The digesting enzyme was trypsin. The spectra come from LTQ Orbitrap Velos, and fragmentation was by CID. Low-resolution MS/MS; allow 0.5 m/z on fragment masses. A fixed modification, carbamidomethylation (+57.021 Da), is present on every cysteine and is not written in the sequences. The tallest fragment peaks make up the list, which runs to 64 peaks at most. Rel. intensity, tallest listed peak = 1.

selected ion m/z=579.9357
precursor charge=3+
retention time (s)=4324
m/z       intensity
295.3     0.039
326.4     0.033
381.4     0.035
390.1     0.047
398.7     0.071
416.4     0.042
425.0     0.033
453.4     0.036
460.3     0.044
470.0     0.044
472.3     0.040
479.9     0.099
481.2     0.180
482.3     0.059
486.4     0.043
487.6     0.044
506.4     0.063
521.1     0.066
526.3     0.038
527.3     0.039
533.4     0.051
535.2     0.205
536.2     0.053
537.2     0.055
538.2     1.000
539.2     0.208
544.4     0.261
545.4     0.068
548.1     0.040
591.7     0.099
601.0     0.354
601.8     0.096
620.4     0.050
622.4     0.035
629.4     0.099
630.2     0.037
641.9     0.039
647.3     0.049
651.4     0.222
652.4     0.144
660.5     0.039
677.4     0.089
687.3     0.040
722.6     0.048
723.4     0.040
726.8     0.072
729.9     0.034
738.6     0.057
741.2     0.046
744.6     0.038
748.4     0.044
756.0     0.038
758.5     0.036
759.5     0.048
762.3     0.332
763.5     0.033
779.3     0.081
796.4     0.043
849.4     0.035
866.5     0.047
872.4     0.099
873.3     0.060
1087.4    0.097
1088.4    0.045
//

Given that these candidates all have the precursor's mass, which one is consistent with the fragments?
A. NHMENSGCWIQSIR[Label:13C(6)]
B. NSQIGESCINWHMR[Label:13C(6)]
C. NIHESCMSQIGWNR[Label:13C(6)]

It's C: NIHESCMSQIGWNR[Label:13C(6)].

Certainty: 0.99
Assigned peaks: {"y2": 295.3, "y3": 481.2, "y4": 538.2, "y5": 651.4, "y7": 866.5, "y11²⁺": 687.3, "y12²⁺": 756.0, "b6": 741.2, "b7": 872.4, "b9": 1087.4, "b9²⁺": 544.4, "b10²⁺": 601.0, "b11²⁺": 629.4, "y6-NH3": 762.3, "b9-H2O²⁺": 535.2, "b10-H2O²⁺": 591.7, "y6 or b13²⁺": 779.3, "y3 iso1": 482.3, "y4 iso1": 539.2, "y6-NH3 iso1": 763.5, "b7 iso1": 873.3, "b9 iso1": 1088.4}